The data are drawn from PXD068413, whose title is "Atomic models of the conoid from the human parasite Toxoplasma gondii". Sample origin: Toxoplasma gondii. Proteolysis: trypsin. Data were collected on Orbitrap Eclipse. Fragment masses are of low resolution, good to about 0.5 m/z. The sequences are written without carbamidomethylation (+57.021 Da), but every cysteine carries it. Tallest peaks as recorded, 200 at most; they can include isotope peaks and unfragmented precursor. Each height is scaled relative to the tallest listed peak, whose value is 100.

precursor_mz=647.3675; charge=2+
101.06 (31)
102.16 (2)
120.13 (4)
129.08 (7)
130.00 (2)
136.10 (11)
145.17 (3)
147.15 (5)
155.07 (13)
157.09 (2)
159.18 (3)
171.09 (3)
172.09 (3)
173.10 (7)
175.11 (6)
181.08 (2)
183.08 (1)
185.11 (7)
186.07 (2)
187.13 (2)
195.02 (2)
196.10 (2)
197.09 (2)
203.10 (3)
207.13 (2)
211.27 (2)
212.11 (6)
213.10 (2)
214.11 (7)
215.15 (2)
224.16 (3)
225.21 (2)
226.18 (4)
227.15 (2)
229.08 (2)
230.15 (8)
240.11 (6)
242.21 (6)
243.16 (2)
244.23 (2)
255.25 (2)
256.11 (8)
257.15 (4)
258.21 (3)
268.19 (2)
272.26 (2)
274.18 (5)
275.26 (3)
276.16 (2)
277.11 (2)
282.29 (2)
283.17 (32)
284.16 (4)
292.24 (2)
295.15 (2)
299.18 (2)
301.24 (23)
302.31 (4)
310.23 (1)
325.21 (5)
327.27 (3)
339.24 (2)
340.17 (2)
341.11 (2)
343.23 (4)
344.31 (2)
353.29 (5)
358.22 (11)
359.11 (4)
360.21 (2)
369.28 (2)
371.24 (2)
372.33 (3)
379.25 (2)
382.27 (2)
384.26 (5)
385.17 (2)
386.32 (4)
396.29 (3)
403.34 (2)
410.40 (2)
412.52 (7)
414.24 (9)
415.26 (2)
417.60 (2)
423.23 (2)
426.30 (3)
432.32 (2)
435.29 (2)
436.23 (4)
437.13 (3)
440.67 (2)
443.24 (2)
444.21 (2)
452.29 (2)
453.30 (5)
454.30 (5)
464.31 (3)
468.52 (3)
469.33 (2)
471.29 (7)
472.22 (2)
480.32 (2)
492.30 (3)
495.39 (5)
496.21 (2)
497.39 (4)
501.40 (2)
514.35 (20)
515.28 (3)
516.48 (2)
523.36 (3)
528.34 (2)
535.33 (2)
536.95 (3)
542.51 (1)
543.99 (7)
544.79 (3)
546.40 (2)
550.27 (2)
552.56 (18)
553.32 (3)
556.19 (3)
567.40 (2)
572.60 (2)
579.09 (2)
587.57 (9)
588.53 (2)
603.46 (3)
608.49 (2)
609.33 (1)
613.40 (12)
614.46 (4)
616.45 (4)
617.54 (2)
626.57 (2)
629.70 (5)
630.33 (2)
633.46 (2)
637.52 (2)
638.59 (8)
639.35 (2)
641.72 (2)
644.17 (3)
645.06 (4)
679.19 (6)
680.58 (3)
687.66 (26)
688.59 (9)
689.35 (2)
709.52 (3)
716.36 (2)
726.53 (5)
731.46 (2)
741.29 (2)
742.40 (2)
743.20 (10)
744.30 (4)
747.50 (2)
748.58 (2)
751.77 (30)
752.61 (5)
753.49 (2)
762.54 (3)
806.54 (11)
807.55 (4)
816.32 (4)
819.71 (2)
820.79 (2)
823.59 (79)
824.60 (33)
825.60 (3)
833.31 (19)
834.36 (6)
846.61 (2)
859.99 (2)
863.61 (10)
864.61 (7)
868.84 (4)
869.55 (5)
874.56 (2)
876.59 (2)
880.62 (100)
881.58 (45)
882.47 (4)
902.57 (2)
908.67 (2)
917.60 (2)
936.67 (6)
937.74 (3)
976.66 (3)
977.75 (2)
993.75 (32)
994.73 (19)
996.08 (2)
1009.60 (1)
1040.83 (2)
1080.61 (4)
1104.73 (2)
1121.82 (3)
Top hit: ATQLGPLVRPQN (0.99)
Elemental formula: C56H96N18O17; Calculated monoisotopic mass: 1292.7201 Da; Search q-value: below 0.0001
Assigned peaks:
ion	m/z
y8	880.62
y7	823.59
y8 13C	881.58
y7 13C	824.60
y9	993.75
b3-H2O	283.17
b3	301.24
y4	514.35
y9 13C	994.73
b2-H2O	155.07
y5	613.40
y7-NH3	806.54
y3	358.22
y8-NH3	863.61
b4	414.24
b2	173.10
y8-NH3 13C	864.61
b5	471.29
b9	936.67
y6	726.53
b5-H2O	453.30
y7-NH3 13C	807.55
a4	386.32
y3 13C	359.11
y5 13C	614.46
y4 13C	515.28
a2	145.17
y10	1121.82
b9 13C	937.74
b4-H2O	396.29
y6-NH3	709.52
y9-NH3	976.66
b8-H2O	762.54
y10-NH3	1104.73
b5 13C	472.22
b4 13C	415.26
y9-NH3 13C	977.75